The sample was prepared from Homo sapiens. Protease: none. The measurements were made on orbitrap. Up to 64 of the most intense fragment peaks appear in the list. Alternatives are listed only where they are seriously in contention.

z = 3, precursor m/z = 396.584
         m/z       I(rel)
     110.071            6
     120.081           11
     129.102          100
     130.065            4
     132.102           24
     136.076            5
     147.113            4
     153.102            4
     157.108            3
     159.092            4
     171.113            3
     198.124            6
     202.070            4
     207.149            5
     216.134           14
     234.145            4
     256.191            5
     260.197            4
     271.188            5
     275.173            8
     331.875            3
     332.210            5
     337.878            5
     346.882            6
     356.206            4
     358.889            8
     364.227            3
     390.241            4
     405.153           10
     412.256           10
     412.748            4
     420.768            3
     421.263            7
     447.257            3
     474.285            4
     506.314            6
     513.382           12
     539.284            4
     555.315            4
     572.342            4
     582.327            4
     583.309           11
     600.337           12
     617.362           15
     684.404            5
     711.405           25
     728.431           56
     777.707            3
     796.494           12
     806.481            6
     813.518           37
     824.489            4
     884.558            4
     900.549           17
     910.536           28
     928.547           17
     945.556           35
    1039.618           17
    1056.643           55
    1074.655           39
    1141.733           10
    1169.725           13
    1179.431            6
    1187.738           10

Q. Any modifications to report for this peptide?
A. No reportable modification.

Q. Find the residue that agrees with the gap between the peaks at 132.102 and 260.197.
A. The gap amounts to 128.095; the matching residue is lysine (K) at residue mass 128.095.

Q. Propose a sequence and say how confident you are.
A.
  RRWTKISKL (almost certain, 99%)

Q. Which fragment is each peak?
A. y1 = 132.102; b2++ = 157.108; imm(W) = 159.092; y2 = 260.197; b5-NH3++ = 356.206; b6-H2O++ = 412.256; b6-NH3++ = 412.748; b6++ = 421.263; a4 = 572.342; b4-H2O = 582.327; b4-NH3 = 583.309; b4 = 600.337; b5-NH3 = 711.405; b5 = 728.431; b6-NH3 = 824.489; a7 = 900.549; b7-H2O = 910.536; b7 = 928.547; b8-NH3 = 1039.618; b8 = 1056.643; prec = 1187.738

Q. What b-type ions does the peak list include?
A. b2, b4, b5, b6, b7 and b8.

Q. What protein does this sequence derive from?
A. Deubiquitinase MYSM1 (MYSM1, Q5VVJ2), residues 138 to 146.

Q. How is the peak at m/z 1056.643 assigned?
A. m/z 1056.643 is labelled b8, which refers to the first 8 residues (RRWTKISK), charge 1+.